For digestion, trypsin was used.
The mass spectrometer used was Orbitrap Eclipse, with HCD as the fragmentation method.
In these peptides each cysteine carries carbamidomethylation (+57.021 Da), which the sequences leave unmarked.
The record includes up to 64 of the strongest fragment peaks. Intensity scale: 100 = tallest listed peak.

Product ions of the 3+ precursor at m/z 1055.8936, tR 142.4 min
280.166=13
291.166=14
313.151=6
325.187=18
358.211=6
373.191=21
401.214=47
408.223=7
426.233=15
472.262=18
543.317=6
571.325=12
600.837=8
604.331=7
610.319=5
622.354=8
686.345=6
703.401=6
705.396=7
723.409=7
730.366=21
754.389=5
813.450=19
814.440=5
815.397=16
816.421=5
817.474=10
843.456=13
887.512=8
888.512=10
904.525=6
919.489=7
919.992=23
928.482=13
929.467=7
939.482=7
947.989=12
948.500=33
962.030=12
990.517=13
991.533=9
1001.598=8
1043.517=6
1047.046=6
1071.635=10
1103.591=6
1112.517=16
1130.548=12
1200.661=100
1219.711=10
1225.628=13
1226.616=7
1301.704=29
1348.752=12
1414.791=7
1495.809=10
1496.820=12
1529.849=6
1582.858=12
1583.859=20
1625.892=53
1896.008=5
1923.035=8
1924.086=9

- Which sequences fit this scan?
  MIQVVDEIDSIPSLPNLTPLFITIDPER 99%

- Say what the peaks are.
  401.214 → y3
730.366 → y6
843.456 → y7
990.517 → y8
1103.591 → y9
1200.661 → y10
600.837 → y10++
1301.704 → y11
1414.791 → y12
1625.892 → y14
813.450 → y14++
1923.035 → y17
962.030 → y17++
373.191 → b3
472.262 → b4
571.325 → b5
686.345 → b6
815.397 → b7
928.482 → b8
1043.517 → b9
1130.548 → b10
1112.517 → b10-H2O
1225.628 → b11-H2O
1226.616 → b11-NH3
325.187 → internal LPN
358.211 → internal PLF
426.233 → internal PNLT
622.354 → internal PSLPNL

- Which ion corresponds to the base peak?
  m/z 1200.661 is due to y10, that is, the last 10 residues (PLFITIDPER), charge 1+.